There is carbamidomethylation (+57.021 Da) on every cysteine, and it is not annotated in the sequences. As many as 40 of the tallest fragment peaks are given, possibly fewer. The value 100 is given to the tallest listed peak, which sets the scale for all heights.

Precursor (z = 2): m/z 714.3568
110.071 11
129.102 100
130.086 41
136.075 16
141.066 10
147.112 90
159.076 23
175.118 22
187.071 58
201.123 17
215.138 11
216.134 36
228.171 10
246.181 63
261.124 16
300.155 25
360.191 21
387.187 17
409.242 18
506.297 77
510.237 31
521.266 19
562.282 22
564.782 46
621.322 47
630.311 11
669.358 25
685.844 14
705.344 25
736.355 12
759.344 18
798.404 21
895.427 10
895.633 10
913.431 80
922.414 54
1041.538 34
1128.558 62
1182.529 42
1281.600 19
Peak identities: {"y1+ +K": 147.112, "y2+ +V": 246.181, "y3+ +Y": 409.242, "y4+ +P": 506.297, "y5+ +Y": 669.358, "y6+ +E": 798.404, "y7+ +D": 913.431, "y8++ +K": 521.266, "y9+ +S": 1128.558, "y9++": 564.782, "y10++ +L": 621.322, "y11++ +E": 685.844, "b2+ +GE": 187.071, "b3+ +L": 300.155, "b4+ +S": 387.187, "b6+ +KD": 630.311, "b7+ +E": 759.344, "b8+ +Y": 922.414, "b9++ +P": 510.237, "b10+ +Y": 1182.529, "b11+ +V": 1281.600, "y1-H2O+": 129.102, "y1-NH3+": 130.086, "y2-H2O+": 228.171, "a2+": 159.076, "precursor-H2O++": 705.344, "int(LS)": 201.123, "int(SK)": 216.134, "int(YP)": 261.124, "int(PYV)": 360.191, "imm Y": 136.075}
Peptide: GELSKDEYPYVK (99%)
Elemental formula: C65H98N14O22 | Calculated monoisotopic mass: 1426.6980 Da | Cleavages seen: 11 of 11 | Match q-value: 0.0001 | Neutral mass: 1426.699 Da

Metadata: Sample source (organism): Marchantia polymorpha. Experimental condition: run type: fraction series; material: thallus with rhizoids; pooled conditions: Tak-1, Tak-2, Mpfer-1, Mpmri-1; extract: strong cation exchange fractionation; fraction: SCX fraction 7. Digestion enzyme: trypsin. Instrument: Q Exactive Plus, HCD.